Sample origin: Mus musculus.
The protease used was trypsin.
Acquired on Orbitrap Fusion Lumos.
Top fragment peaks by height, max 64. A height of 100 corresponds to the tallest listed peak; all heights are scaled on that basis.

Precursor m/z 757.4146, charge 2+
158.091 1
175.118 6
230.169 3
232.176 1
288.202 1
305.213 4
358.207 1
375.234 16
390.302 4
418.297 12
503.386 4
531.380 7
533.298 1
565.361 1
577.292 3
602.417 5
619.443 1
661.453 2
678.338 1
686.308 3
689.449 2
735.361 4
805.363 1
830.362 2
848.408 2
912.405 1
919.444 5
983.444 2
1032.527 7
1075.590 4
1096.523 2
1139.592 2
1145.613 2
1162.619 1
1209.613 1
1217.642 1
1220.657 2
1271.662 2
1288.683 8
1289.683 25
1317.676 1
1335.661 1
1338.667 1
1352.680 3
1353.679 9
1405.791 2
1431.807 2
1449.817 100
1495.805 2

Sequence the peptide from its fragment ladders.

Precursor m/z 757.4146 at 2+ works out to 1512.815 Da neutral mass.

Here is the y series, read from the C-terminus and starting from water plus a proton (19.018):
y1 175.118: +156.100 = R
y2 288.202: +113.084 = L/I
y3 375.234: +87.032 = S
y5 577.292: +202.058 = a gap that may be A + M, or C + V, or D + S (this step gives no order)
y6 678.338: +101.046 = T
y8 912.405: +234.067 = a gap that may be C + M, or M(+15.99) + S (this step gives no order)
y9 983.444: +71.039 = A
y10 1096.523: +113.079 = L/I
What is left from the last y ion to MH+: 417.30 = L/I with the terminal +304.21

b series, N-terminal end first, starting from the mass of a proton (1.007):
b1 418.297: +417.290 = L/I with the terminal +304.21
b2 531.380: +113.083 = L/I
b3 602.417: +71.037 = A
b4 689.449: +87.032 = S
b 1139.592: +450.143 = an unread stretch
MH+ less water exceeds the last b ion by 356.22, corresponding to an unread stretch

Across the two ladders, b 689.449 to the complement of y 678.338: 147.04 = M(+15.99)

From these steps alone: [TMTpro]-LLASM[Oxidation]T[gap 202.058]SLR. I and L are not distinguished.

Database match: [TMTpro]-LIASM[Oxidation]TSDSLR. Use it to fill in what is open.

The gap of 202.058 is SD, calculated 202.059.
Whole peptide: calculated 1512.814 Da, measured 1512.815.

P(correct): 0.99
Fragment ions:
* 175.12 = y1
* 288.20 = y2
* 375.23 = y3
* 577.29 = y5
* 678.34 = y6
* 912.41 = y8
* 983.44 = y9
* 1096.52 = y10
* 418.30 = b1
* 531.38 = b2
* 602.42 = b3
* 689.45 = b4
* 1139.59 = b8
* 158.09 = y1-17
* 358.21 = y3-17
* 848.41 = y8-64
* 919.44 = y9-64
* 1032.53 = y10-64
* 1075.59 = b8-64
* 1162.62 = b9-64
* 390.30 = a1
* 503.39 = a2
* 661.45 = a4
* 305.21 = whole tag